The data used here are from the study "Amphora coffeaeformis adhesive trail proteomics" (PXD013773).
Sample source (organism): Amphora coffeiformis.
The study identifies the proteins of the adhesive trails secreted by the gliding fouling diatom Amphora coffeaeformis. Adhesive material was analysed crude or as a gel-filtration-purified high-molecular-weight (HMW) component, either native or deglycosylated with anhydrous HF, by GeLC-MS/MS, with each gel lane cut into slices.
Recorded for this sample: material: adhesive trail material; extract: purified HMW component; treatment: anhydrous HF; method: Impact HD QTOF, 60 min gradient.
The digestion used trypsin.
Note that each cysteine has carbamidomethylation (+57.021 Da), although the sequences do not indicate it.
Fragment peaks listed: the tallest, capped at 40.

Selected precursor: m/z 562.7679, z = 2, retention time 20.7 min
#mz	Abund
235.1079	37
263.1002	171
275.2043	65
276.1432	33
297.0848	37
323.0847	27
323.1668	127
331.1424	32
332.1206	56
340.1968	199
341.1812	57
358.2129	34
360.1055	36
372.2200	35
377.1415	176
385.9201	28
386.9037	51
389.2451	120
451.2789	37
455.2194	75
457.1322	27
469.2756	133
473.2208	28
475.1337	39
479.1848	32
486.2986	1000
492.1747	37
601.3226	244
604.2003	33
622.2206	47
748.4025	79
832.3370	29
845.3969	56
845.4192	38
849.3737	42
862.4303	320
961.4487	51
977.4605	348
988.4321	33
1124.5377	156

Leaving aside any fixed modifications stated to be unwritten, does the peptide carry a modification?
No reportable modification.

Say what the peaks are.
mz,ion
235.1079,a2
263.1002,b2
275.2043,y2
340.1968,internal PNK
372.2200,y3-NH3
377.1415,b3
389.2451,y3
455.2194,internal DPNK
469.2756,y4-NH3
486.2986,y4
601.3226,y5
845.3969,y7-NH3
862.4303,y7
977.4605,y8

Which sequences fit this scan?
1. FDNFDPNKK	0.99

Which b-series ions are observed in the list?
b2 and b3.

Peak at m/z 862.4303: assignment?
The peak at m/z 862.4303 belongs to y7, i.e. the last 7 residues (NFDPNKK), charge 1+.

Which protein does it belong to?
VWFD domain-containing protein (A0A516EZ46), residues 32 to 40.

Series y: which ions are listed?
y2, y3, y4, y5, y7 and y8.